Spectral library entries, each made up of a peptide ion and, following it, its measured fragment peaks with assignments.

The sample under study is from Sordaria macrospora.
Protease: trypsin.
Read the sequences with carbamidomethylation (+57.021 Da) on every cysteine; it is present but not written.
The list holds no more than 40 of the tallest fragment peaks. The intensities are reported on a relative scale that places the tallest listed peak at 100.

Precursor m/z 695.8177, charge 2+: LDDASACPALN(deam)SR
133.0432 / 4 Imm-C(cam)
159.0764 / 4 int(AS)
175.1188 / 5 y1
183.1123 / 5
187.0711 / 4 int(DA)
201.1235 / 7 a2
229.1176 / 12 b2
231.0606 / 2 int(DD)
254.1496 / 3
256.0925 / 4 int(DAS-H2O)
262.1508 / 100 y2
274.1030 / 3 int(DAS)
301.8136 / 10
302.0982 / 7 int(DDA)
327.1299 / 3
344.1451 / 32 b3
353.1078 / 2
369.1757 / 5
370.1613 / 2
371.1193 / 8
377.1783 / 20 y3
387.1859 / 5 a4
389.1354 / 4
415.1810 / 5 b4
442.1558 / 5
484.2021 / 8 b5-H2O
490.2595 / 4 y4
502.2150 / 4 b5
555.2399 / 3 b6-H2O
561.3014 / 2 y5
573.2546 / 3 b6
658.3495 / 68 y6
800.3569 / 2
818.3812 / 39 y7
889.4192 / 33 y8
958.4341 / 2 y9-H2O
976.4510 / 41 y9
1047.4805 / 8 y10
1162.5159 / 8 y11
1277.5260 / 5 y12
Chance of being right: 0.99

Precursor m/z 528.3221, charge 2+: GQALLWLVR
75.0523 / 15
85.1015 / 8
111.0440 / 4
120.0809 / 7
129.0546 / 11
129.0660 / 14
136.0755 / 6
141.0655 / 7
147.0655 / 9
152.0341 / 6
157.1334 / 6 int(AL-CO)
158.0925 / 6 a2
169.0606 / 35 b2-NH3
171.1859 / 36
175.1188 / 22 y1
185.1285 / 21 int(AL)
185.1643 / 7 int(LV-CO)
186.0874 / 84 b2
203.1390 / 4
213.1594 / 30 int(LV)
240.0973 / 7 b3-NH3
257.1243 / 52 b3
257.1585 / 5 y2-NH3
274.1876 / 11 y2
298.2130 / 6 int(ALL)
311.2576 / 5
316.2236 / 6
317.1756 / 11
325.1867 / 12
326.2440 / 12
342.2130 / 5
370.2034 / 7
387.2712 / 22 y3
413.2540 / 4 int(LLW)
438.2734 / 9
573.3511 / 79 y4
599.3319 / 9
686.4349 / 91 y5
799.5188 / 53 y6
870.5561 / 100 y7
Chance of being right: 0.99